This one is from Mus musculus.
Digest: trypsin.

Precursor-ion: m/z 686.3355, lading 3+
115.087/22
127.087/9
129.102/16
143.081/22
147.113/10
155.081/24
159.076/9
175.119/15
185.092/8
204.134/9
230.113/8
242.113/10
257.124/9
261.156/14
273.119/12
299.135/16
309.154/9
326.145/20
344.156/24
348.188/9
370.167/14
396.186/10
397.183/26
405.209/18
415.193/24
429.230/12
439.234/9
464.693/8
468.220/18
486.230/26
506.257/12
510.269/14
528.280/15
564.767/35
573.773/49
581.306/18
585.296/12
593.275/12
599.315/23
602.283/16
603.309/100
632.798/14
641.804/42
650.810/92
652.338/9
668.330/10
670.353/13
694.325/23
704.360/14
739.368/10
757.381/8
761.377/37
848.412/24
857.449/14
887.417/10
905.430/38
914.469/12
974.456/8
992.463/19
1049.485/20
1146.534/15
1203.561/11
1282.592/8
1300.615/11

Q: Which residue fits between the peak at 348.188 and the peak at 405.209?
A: Measured gap 57.021 versus residue mass 57.021: a match to glycine (G).

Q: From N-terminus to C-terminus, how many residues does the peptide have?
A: It has 26 residues.

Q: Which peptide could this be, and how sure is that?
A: {"AASGGAALASPGPGSGSGTPTGSGGK": "high"}

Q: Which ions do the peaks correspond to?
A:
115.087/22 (a2)
127.087/9 (internal-PG-CO)
129.102/16 (y1-H2O)
143.081/22 (b2)
147.113/10 (y1)
155.081/24 (internal-PG)
159.076/9 (internal-AS)
175.119/15 (unassigned)
185.092/8 (internal-SP)
204.134/9 (y2)
230.113/8 (b3)
242.113/10 (internal-SPG)
257.124/9 (internal-GGAA)
261.156/14 (y3)
273.119/12 (internal-ASGG)
299.135/16 (internal-GPGS)
309.154/9 (internal-PGPG)
326.145/20 (b5-H2O)
344.156/24 (b5)
348.188/9 (y4)
370.167/14 (unassigned)
396.186/10 (internal-PGPGS)
397.183/26 (b6-H2O)
405.209/18 (y5)
415.193/24 (b6)
429.230/12 (unassigned)
439.234/9 (unassigned)
464.693/8 (unassigned)
468.220/18 (b7-H2O)
486.230/26 (b7)
506.257/12 (y6)
510.269/14 (unassigned)
528.280/15 (unassigned)
564.767/35 (y14-H2O(2+))
573.773/49 (y14(2+))
581.306/18 (b8-H2O)
585.296/12 (y7-H2O)
593.275/12 (y15-H2O(2+))
599.315/23 (b8)
602.283/16 (y15(2+))
603.309/100 (y7)
632.798/14 (unassigned)
641.804/42 (y16-H2O(2+))
650.810/92 (y16(2+))
652.338/9 (b9-H2O)
668.330/10 (unassigned)
670.353/13 (b9)
694.325/23 (y17(2+))
704.360/14 (y8)
739.368/10 (b10-H2O)
757.381/8 (b10)
761.377/37 (y9)
848.412/24 (y10)
857.449/14 (unassigned)
887.417/10 (y11-H2O)
905.430/38 (y11)
914.469/12 (unassigned)
974.456/8 (y12-H2O)
992.463/19 (y12)
1049.485/20 (y13)
1146.534/15 (y14)
1203.561/11 (y15)
1282.592/8 (y16-H2O)
1300.615/11 (y16)